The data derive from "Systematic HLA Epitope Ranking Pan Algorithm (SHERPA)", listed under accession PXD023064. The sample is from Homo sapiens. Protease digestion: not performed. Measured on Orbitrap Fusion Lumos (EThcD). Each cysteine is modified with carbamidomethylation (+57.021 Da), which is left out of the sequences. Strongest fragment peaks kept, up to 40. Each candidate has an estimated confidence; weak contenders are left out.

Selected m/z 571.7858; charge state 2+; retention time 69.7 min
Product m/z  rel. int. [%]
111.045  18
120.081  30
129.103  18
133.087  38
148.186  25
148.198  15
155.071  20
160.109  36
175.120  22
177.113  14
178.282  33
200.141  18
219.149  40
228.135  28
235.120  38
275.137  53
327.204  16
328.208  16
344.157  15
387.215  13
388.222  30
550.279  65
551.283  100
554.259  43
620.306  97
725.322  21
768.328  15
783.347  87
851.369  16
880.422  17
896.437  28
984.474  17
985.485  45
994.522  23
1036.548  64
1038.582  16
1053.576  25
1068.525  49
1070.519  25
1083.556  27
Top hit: FVIGCYLDR
Match probability: 0.99
Close rivals: nothing close
Calculated monoisotopic mass: 1141.5590 Da
Bond coverage: 5 of 8
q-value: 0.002
Stretches of unproven order: F1-V2, G4-C5, L7-D8
Annotated peaks: 120.081 (F immonium), 175.120 (y1), 219.149 (a2), 275.137 (y4-NH3²⁺), 387.215 (z3), 388.222 (z3+H), 550.279 (z4), 551.283 (z4+H), 783.347 (y6), 880.422 (z7), 896.437 (y7), 984.474 (c8-H), 985.485 (c8)